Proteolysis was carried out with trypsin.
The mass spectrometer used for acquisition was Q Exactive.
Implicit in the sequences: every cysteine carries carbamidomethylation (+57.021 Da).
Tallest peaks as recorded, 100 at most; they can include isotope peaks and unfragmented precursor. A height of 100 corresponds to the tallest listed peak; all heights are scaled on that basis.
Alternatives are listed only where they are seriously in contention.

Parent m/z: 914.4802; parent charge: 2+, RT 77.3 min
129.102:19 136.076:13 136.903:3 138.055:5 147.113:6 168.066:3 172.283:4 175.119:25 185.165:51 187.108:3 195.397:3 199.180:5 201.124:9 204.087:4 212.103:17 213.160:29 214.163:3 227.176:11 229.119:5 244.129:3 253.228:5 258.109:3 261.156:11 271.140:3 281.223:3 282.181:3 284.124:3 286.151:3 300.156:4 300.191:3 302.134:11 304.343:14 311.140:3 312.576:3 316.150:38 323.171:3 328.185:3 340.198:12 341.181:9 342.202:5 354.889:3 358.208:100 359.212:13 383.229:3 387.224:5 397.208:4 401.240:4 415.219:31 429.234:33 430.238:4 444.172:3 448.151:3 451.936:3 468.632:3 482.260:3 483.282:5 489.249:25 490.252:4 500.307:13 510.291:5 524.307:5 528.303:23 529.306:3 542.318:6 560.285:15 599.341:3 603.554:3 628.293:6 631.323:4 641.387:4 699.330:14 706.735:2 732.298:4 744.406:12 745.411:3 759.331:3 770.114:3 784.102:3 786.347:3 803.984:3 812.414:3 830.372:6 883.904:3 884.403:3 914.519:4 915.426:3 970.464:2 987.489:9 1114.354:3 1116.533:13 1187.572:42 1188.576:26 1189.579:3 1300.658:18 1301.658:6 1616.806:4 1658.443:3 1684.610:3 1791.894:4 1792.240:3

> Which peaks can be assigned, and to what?
129.102 y1-18, 147.113 y1, 185.165 a2, 187.108 VS internal, 199.180 LI-28 internal, 201.124 DL-28 internal, 212.103 PN internal, 213.160 b2, 214.163 b2 isotope, 227.176 LI internal, 229.119 DL internal, 244.129 y2-17, 258.109 EQ internal, 261.156 y2, 282.181 b3-18, 284.124 VSD-18 internal, 300.156 DLA internal, 300.191 b3, 302.134 VSD internal, 316.150 SDL internal, 340.198 y3-18, 341.181 y3-17, 342.202 DLI internal, 358.208 y3, 359.212 y3 isotope, 387.224 a4, 397.208 b4-18, 415.219 b4, 429.234 SDLI internal, 430.238 SDLI internal isotope, 444.172 AEQD internal, 489.249 y4, 490.252 y4 isotope, 500.307 a5, 510.291 b5-18, 528.303 b5, 529.306 b5 isotope, 560.285 y5, 631.323 y6, 641.387 b6, 744.406 y7, 745.411 y7 isotope, 970.464 y9-17, 987.489 y9, 1116.533 y10, 1187.572 y11, 1188.576 y11 isotope, 1189.579 y11 2nd isotope, 1300.658 y12, 1301.658 y12 isotope

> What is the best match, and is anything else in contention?
LVSDLIAEQDLAAMPNK (confidence 99%)

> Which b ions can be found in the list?
b2, b3, b4, b5 and b6.